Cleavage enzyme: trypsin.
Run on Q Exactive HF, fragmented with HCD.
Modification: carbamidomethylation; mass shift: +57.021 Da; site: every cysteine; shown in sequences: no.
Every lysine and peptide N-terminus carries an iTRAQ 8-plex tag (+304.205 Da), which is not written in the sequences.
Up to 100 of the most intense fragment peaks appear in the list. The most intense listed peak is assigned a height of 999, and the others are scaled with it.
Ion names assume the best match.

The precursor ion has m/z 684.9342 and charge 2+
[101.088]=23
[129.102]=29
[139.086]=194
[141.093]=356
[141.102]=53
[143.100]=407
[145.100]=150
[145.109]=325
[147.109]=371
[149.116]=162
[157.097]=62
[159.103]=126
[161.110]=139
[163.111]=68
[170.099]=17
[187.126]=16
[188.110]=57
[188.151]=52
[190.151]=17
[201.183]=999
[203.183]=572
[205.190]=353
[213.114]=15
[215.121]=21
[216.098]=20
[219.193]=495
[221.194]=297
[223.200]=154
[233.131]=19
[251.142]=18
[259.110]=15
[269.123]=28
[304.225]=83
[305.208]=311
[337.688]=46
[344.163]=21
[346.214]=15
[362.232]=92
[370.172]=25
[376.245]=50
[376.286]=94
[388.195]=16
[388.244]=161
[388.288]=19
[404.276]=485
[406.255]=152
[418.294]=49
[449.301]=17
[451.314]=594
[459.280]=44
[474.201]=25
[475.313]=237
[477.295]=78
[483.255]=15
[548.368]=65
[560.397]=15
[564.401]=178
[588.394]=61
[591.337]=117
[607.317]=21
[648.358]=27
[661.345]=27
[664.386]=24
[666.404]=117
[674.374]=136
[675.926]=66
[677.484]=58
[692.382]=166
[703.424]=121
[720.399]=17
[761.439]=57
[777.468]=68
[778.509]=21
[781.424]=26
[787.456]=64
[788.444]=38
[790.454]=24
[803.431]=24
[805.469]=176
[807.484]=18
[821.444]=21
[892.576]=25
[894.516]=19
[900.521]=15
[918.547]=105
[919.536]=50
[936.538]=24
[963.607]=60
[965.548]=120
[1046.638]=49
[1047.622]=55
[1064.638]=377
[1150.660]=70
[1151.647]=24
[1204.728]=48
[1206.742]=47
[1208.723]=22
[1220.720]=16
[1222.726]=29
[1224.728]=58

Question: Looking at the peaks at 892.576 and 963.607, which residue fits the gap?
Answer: A residue mass of 71.037, that of alanine (A), matches the observed gap of 71.031.

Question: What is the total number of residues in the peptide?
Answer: Number of residues: 7.

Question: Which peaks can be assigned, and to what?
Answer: 451.314 [y1], 564.401 [y2], 677.484 [y3], 892.576 [y5], 963.607 [y6], 406.255 [b1], 477.295 [b2], 591.337 [b3], 692.382 [b4], 805.469 [b5], 918.547 [b6], 459.280 [b2-18], 674.374 [b4-18], 787.456 [b5-18], 788.444 [b5-17], 449.301 [a2], 664.386 [a4], 777.468 [a5], 675.926 [parent-18^2]

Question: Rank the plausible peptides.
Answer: TANTIIK, probability 0.98

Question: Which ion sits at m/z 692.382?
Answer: Peak m/z 692.382 -> b4: the first 4 residues (TANT), charge 1+.